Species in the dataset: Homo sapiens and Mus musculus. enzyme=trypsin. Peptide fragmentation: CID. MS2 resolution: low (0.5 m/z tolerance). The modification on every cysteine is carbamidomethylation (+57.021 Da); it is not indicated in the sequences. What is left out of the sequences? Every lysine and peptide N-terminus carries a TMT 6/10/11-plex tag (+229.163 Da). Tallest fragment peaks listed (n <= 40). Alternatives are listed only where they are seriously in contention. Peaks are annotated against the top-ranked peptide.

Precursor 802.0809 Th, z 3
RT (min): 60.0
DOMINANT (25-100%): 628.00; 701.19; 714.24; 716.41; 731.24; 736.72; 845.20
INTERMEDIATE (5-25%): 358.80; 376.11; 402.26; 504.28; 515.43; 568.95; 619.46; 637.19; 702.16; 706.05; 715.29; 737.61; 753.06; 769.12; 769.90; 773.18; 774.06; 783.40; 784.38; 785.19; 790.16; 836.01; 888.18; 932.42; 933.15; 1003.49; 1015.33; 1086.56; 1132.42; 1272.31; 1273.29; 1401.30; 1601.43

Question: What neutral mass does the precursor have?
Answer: 2403.221 Da, which is the difference m/z − 1.00728 multiplied by 3.

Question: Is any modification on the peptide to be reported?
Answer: None to report.

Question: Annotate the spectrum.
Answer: 376.11 (y1 +K); 504.28 (y2 +Q); 619.46 (y3 +D); 716.41 (y4 +P); 358.80 (y4++); 402.26 (y5++ +S); 932.42 (y6 +E); 1003.49 (y7 +A); 1132.42 (y8 +E); 515.43 (b3 +SPT); 714.24 (b5 +AQ); 1086.56 (b9); 1272.31 (b11 +SV); 637.19 (b11++); 701.19 (b12++ +E); 736.72 (b13++ +A); 845.20 (b15++ +ES); 1015.33 (b18++ +PDQ); 783.40 (b6-H2O); 784.38 (b6-NH3); 628.00 (b11-H2O++); 836.01 (b15-H2O++); 715.29 (b5 isotope); 785.19 (b6-NH3 isotope); 1273.29 (b11 isotope)

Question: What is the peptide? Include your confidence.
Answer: SPTAQSPTSSVEAESPDQK
Estimated probability: 99%
Other possibilities: none

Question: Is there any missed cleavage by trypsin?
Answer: No missed sites.

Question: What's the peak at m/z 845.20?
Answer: The identity of the m/z 845.20 peak is b15++: the first 15 residues (SPTAQSPTSSVEAES), charge 2+.

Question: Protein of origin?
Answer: GRAM domain-containing protein 2B (Gramd2b, Q6PEM6, Mus musculus), residues 57 to 75.

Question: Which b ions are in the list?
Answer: b3, b5, b9, b11, b12, b13, b15 and b18.